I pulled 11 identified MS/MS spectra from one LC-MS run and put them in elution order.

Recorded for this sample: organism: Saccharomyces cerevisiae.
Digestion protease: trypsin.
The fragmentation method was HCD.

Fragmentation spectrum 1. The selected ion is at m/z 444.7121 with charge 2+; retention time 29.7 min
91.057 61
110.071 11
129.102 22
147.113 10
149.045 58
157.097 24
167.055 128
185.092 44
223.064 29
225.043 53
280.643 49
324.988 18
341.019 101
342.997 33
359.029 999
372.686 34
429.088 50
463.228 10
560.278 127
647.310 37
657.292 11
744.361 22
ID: GSPSPSSNR (prob. 90%)
Assignments: y4 at 463.228, y5 at 560.278, y5^2+ at 280.643, y6 at 647.310, y7 at 744.361, y7^2+ at 372.686

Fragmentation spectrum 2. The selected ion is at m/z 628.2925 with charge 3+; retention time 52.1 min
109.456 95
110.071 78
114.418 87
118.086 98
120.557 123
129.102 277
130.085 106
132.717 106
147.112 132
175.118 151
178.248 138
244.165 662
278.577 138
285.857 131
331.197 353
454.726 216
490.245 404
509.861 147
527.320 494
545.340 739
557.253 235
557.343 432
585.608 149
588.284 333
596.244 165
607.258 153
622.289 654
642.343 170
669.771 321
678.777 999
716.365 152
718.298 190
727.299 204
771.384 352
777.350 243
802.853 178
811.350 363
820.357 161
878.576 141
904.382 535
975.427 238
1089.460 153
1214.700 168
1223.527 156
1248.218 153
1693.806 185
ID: ESLC[+71.0371]REDAHEDPVSPK (prob. 90%)
Assignments: y1 at 147.112, y2 at 244.165, y3 at 331.197, y5 at 527.320, y6 at 642.343, y7 at 771.384, y8^2+ at 454.726, y9^2+ at 490.245, y13^2+ at 777.350, b7 at 904.382, b8 at 975.427, b11^2+ at 678.777, b12^2+ at 727.299, b14^2+ at 820.357, y1-18 at 129.102, y1-17 at 130.085, b11-18^2+ at 669.771, b12-18^2+ at 718.298, b14-18^2+ at 811.350, prec-18^3+ at 622.289, immonium H at 110.071

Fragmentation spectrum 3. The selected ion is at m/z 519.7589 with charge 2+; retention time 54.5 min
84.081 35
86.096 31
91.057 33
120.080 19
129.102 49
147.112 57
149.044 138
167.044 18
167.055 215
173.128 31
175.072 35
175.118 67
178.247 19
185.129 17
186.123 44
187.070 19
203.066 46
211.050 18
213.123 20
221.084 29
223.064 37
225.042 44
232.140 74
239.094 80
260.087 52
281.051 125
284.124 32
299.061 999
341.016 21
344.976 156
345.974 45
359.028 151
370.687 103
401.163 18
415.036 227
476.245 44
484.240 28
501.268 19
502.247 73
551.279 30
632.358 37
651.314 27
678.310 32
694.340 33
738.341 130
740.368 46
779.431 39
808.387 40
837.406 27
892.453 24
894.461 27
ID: SGDFDEIKK (prob. 90%)
Assignments: y1 at 147.112, y5 at 632.358, y6 at 779.431, y7 at 894.461, y8^2+ at 476.245, b3 at 260.087, y1-18 at 129.102, immonium K-17 at 84.081, immonium L/I at 86.096, immonium F at 120.080

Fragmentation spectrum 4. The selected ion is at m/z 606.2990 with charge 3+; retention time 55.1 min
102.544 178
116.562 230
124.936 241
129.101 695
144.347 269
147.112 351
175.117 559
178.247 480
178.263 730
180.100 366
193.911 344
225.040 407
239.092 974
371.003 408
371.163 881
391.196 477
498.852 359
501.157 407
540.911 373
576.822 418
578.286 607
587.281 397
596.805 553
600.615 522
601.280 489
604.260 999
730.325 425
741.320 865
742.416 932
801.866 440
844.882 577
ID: KSEKDEFVLHGENER (prob. 90%)
Assignments: y1 at 175.117, y5 at 604.260, y6 at 741.320, y6^2+ at 371.163, y14^2+ at 844.882, prec-17^3+ at 600.615

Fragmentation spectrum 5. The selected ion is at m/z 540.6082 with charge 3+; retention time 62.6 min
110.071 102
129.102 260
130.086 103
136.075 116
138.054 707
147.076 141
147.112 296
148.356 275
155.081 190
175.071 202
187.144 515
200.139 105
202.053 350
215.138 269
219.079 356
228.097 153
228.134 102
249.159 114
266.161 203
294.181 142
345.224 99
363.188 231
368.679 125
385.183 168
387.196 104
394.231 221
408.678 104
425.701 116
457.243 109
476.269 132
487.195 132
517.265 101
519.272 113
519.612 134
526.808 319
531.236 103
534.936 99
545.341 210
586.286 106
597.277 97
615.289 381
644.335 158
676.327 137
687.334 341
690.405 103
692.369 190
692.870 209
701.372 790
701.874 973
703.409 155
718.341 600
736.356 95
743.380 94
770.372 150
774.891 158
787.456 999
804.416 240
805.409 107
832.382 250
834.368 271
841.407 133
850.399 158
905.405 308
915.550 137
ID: AM[Oxidation]SFDHKPTLLSEK (prob. 99%)
Assignments: y1 at 147.112, y3 at 363.188, y4 at 476.269, y6 at 690.405, y7 at 787.456, y7^2+ at 394.231, y8 at 915.550, y9^2+ at 526.808, y12^2+ at 701.372, y13^2+ at 774.891, b2 at 219.079, y1-18 at 129.102, y1-17 at 130.086, y12-18^2+ at 692.369, b2-64 at 155.081, prec-64^3+ at 519.272, prec-17^3+ at 534.936, internal SFDH at 487.195, immonium H at 110.071, prec-64^3+ 13C at 519.612, y12-18^2+ 13C at 692.870, y12^2+ 13C at 701.874

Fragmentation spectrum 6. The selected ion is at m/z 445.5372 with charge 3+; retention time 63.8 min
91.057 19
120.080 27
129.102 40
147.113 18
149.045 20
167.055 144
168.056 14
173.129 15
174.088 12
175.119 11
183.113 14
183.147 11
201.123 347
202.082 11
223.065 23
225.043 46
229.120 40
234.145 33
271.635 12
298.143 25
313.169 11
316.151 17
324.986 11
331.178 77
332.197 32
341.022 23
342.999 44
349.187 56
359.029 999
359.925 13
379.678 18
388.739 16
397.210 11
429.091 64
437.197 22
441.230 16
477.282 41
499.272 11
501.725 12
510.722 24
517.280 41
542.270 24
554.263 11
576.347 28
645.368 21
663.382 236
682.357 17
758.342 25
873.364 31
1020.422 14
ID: NSLFDSETHER (prob. 90%)
Assignments: y1 at 175.119, y4 at 542.270, y4^2+ at 271.635, y6 at 758.342, y6^2+ at 379.678, y7 at 873.364, y7^2+ at 437.197, y8 at 1020.422, y8^2+ at 510.722, b2 at 202.082, y8-18^2+ at 501.725, b3-17 at 298.143, a2 at 174.088, immonium F at 120.080

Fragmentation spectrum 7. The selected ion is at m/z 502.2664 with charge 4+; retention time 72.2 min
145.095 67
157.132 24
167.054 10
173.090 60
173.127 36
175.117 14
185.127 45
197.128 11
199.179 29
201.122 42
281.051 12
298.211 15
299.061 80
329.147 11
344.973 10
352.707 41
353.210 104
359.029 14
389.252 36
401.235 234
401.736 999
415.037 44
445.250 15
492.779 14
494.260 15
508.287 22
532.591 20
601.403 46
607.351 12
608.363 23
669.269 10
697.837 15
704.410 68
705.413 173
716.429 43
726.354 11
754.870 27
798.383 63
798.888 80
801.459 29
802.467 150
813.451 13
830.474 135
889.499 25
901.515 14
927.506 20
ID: IALISGGGSGHEPTHAGFIGK (prob. 90%)
Assignments: y9 at 927.506, y14^2+ at 697.837, y15^2+ at 726.354, y16^2+ at 754.870, y17^2+ at 798.383, y17^3+ at 532.591, b2 at 185.127, b3 at 298.211, b10 at 813.451, a2 at 157.132, y17^2+ 13C at 798.888

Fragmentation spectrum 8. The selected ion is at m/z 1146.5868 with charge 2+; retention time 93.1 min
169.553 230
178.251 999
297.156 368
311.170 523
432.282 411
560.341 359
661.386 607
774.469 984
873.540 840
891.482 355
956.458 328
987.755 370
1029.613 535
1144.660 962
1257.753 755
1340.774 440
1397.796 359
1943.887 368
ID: VGGTIDDTEM[Oxidation]IDGVVLTQTAIK (prob. 90%)
Assignments: y4 at 432.282, y5 at 560.341, y6 at 661.386, y7 at 774.469, y8 at 873.540, y10 at 1029.613, y11 at 1144.660, y12 at 1257.753, y13-64 at 1340.774, b4-18 at 297.156

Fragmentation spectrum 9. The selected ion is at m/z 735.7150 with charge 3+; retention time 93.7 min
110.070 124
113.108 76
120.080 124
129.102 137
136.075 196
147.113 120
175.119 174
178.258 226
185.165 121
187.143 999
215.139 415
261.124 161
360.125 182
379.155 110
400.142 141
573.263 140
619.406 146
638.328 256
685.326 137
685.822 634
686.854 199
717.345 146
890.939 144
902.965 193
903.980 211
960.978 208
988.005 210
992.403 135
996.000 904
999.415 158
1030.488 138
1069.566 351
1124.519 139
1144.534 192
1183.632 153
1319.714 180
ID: TIADGAQTQHLGEYTFAIIR (prob. 90%)
Assignments: y1 at 175.119, y9 at 1069.566, y11 at 1319.714, y16^2+ at 902.965, y18^2+ at 996.000, b2 at 215.139, a2 at 187.143, immonium H at 110.070, immonium F at 120.080, immonium Y at 136.075

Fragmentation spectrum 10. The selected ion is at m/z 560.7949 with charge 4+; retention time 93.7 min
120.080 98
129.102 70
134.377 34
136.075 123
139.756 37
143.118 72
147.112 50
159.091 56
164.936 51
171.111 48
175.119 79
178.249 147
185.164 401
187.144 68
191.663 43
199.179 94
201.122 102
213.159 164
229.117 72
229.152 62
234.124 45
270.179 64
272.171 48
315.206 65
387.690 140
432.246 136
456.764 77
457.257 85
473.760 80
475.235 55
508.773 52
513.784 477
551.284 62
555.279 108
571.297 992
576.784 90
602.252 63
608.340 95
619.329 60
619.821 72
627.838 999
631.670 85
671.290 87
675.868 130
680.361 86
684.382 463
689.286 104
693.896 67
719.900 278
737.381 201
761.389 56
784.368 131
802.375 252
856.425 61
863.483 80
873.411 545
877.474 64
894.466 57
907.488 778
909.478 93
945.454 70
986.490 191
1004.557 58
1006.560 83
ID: TTFHDSLALLDNFHSLRPR (prob. 99%)
Assignments: y1 at 175.119, y2 at 272.171, y7^2+ at 456.764, y8^2+ at 513.784, y9^2+ at 571.297, y10^2+ at 627.838, y11^2+ at 684.382, y12^2+ at 719.900, y15^2+ at 877.474, b5 at 602.252, b6 at 689.286, b7 at 802.375, b8 at 873.411, b9 at 986.490, y10-17^2+ at 619.329, y11-17^2+ at 675.868, b7-18 at 784.368, internal SL at 201.122, internal LD at 229.117, immonium F at 120.080

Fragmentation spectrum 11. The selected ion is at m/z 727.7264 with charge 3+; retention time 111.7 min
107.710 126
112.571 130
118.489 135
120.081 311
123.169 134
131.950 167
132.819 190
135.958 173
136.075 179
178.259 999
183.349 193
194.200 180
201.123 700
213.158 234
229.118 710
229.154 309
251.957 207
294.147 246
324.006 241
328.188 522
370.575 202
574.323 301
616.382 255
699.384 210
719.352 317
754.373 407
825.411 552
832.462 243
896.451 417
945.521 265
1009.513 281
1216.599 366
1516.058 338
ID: DIVFVQQTGLALAAAEFLM[Oxidation]K (prob. 90%)
Assignments: y2 at 294.147, y6 at 754.373, y7 at 825.411, y8 at 896.451, b2 at 229.118, b3 at 328.188, b5 at 574.323, a2 at 201.123, internal IV at 213.158, immonium F at 120.081